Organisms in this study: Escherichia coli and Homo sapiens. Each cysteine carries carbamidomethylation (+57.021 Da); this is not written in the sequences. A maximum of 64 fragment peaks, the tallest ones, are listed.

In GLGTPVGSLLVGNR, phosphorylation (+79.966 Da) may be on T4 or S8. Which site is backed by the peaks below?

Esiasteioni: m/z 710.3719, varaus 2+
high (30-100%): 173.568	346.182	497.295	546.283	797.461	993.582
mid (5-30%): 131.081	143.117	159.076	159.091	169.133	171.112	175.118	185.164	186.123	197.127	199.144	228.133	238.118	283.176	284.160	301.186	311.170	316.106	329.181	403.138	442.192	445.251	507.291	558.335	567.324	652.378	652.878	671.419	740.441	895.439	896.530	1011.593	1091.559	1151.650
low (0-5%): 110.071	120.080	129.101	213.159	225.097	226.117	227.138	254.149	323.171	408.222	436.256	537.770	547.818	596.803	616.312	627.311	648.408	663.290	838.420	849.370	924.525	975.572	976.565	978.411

S8 fits b4 at 329.181, y10(2+) at 546.283 and y10 at 1091.559; the alternative, T4, fails to. With the modification at S8, the peptide reads GLGTPVGS[Phospho]LLVGNR.

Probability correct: 99%
Fragment matches: 175.12 y1; 346.18 y3; 445.25 y4; 558.34 y5; 671.42 y6; 838.42 y7; 895.44 y8; 1091.56 y10; 546.28 y10(2+); 596.80 y11(2+); 171.11 b2; 228.13 b3; 329.18 b4; 740.44 y7-H3PO4; 797.46 y8-H3PO4; 896.53 y9-H3PO4; 993.58 y10-H3PO4; 497.30 y10-H3PO4(2+); 537.77 y10-NH3(2+); 547.82 y11-H3PO4(2+); 1151.65 y12-H3PO4; 616.31 y12-H2O(2+); 311.17 b4-H2O; 408.22 b5-H2O; 507.29 b6-H2O; 143.12 a2; 301.19 a4; 131.08 int GT-CO; 159.08 int GT; 169.13 int PV-CO; 185.16 int LV-CO; 197.13 int PV; 213.16 int LV; 254.15 int PVG